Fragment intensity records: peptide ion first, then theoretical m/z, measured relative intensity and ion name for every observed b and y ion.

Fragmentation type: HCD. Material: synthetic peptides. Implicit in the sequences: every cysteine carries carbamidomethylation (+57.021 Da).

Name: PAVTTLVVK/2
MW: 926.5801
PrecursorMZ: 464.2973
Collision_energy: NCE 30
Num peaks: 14
147.113 33 y1
169.097 100 b2
246.181 27 y2
268.166 23 b3
345.250 11 y3
369.213 8 b4
458.334 3 y4
470.261 7 b5
559.381 14 y5
583.345 21 b6
660.429 68 y6
682.413 12 b7
759.497 95 y7
830.535 87 y8

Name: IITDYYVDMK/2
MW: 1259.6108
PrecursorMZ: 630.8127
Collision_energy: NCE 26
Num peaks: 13
147.113 2 y1
227.175 30 b2
278.153 9 y2
328.223 3 b3
393.180 6 y3
443.250 1 b4
492.249 4 y4
517.729 2 y8²⁺
655.312 7 y5
818.375 11 y6
933.402 12 y7
1034.450 100 y8
1147.534 9 y9

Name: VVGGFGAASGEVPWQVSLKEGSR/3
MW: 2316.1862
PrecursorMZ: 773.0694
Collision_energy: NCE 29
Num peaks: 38
175.119 2 y1
199.144 39 b2
256.166 8 b3
313.187 15 b4
319.172 16 y3
388.717 2 y7²⁺
438.251 2 y8²⁺
448.215 14 y4
460.255 8 b5
502.280 2 y9²⁺
517.277 4 b6
576.310 14 y5
588.314 10 b7
595.320 6 y10²⁺
643.846 92 y11²⁺
659.351 6 b8
689.394 6 y6
693.380 20 y12²⁺
746.383 21 b9
757.902 6 y13²⁺
776.426 34 y7
786.412 35 y14²⁺
829.928 46 y15²⁺
865.447 56 y16²⁺
875.495 24 y8
900.966 19 y17²⁺
929.476 45 y18²⁺
932.447 8 b11
1003.010 10 y19²⁺
1031.516 14 b12
1060.032 50 y21²⁺
1109.566 5 y22²⁺
1189.632 9 y10
1286.685 100 y11
1385.754 8 y12
1514.796 2 y13
1571.818 4 y14
1658.850 5 y15

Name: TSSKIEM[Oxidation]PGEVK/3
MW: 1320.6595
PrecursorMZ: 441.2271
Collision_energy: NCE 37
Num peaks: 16
147.113 42 y1
189.087 21 b2
246.181 50 y2
265.153 6 y5²⁺
375.224 5 y3
404.214 2 b4
432.245 19 y4
517.298 4 b5
523.781 4 y9²⁺
529.298 100 y5
610.813 1 y11²⁺
646.341 7 b6
676.333 8 y6
793.376 2 b7
805.376 12 y7
918.460 10 y8

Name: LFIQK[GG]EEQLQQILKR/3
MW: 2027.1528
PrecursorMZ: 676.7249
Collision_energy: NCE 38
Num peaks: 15
175.119 75 y1
261.160 100 b2
303.214 28 y2
374.244 14 b3
416.298 43 y3
529.382 38 y4
657.441 67 y5
763.936 14 y11²⁺
785.499 83 y6
884.507 10 y13²⁺
898.583 40 y7
1026.642 29 y8
1155.684 37 y9
1284.727 35 y10
1526.865 12 y11